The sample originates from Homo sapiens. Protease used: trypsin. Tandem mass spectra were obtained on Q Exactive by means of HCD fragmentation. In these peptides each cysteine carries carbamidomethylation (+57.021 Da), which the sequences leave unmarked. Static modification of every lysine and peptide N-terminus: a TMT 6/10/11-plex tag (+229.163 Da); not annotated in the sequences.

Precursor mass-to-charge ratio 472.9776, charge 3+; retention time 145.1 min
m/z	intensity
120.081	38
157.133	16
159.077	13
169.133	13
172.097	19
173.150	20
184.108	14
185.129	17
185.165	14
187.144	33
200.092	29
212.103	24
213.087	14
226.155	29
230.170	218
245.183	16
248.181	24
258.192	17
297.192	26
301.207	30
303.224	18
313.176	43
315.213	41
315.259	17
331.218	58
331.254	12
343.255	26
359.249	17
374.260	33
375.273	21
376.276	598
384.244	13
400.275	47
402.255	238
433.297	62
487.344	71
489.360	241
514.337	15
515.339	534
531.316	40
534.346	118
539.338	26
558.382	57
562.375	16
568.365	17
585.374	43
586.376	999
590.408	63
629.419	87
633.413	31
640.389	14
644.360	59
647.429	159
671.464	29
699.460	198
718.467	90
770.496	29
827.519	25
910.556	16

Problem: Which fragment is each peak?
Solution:
376.276  y_1 +K
489.360  y_2 +L
245.183  y_2(2+)
590.408  y_3 +T
647.429  y_4 +G
718.467  y_5 +A
331.218  b_1 +T
402.255  b_2 +A
515.339  b_3 +L
586.376  b_4 +A
699.460  b_5 +I
770.496  b_6 +A
827.519  b_7 +G
359.249  y_1-NH3
629.419  y_4-H2O
315.213  y_4-H2O(2+)
384.244  b_2-H2O
568.365  b_4-H2O
910.556  b_8-H2O
303.224  a_1
374.260  a_2
487.344  a_3
558.382  a_4
671.464  a_5
157.133  internal AL-CO
159.077  internal GT
185.129  internal AL
230.170  cleaved tag

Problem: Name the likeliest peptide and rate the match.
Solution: TALAIAGTLK
Probability: 99%

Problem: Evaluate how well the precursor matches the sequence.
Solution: The calculated m/z equals 472.9779; accordingly, the error equals -0.5 ppm.

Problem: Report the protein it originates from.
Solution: Aconitate hydratase, mitochondrial (ACO2, Q99798), residues 497 to 506.